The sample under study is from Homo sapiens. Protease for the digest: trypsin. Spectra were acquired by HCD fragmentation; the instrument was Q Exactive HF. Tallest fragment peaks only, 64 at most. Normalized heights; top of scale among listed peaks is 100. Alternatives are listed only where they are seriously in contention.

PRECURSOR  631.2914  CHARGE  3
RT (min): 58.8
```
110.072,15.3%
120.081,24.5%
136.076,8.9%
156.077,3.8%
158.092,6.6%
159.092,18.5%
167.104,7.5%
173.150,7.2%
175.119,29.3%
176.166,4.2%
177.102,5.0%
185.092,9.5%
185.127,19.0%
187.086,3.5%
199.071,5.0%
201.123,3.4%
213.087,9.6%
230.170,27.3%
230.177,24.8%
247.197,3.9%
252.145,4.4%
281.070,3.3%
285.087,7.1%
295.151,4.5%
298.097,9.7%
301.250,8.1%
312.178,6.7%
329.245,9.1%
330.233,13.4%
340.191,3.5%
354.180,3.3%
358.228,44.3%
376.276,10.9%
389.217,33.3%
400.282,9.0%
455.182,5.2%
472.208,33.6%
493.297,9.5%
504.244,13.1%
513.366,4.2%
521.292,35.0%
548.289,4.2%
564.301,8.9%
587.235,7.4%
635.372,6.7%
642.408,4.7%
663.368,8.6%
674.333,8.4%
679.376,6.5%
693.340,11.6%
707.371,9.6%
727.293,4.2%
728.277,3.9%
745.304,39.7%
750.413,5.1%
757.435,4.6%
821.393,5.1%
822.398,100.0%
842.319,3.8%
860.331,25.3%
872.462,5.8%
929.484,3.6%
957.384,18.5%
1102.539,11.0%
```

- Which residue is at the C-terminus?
  R = arginine.

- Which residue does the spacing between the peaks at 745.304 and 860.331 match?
  Subtraction gives 115.027, which matches the residue mass of aspartate (D) (115.027).

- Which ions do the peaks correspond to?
  110.07	imm. H
136.08	imm. Y
158.09	y1-NH3
159.09	imm. W
175.12	y1
185.09	int PD-CO
213.09	int PD
230.17	tag ion
295.15	y2-NH3
298.10	int C[Carbamidomethyl]H
312.18	y2
330.23	a1
358.23	b1
455.18	y3-NH3
472.21	y3
493.30	a2
521.29	b2
587.24	y4
679.38	a3
707.37	b3
727.29	y6-H2O
728.28	y6-NH3
745.30	y6
822.40	b4
842.32	y7-H2O
860.33	y7
957.38	y8

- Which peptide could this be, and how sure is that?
  [TMT6plex]-QYWDIPDGTDC[Carbamidomethyl]HR
How sure: 99%
Other candidates: none found

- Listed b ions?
  b1, b2, b3 and b4.

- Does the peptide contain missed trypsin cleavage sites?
  The peptide contains none.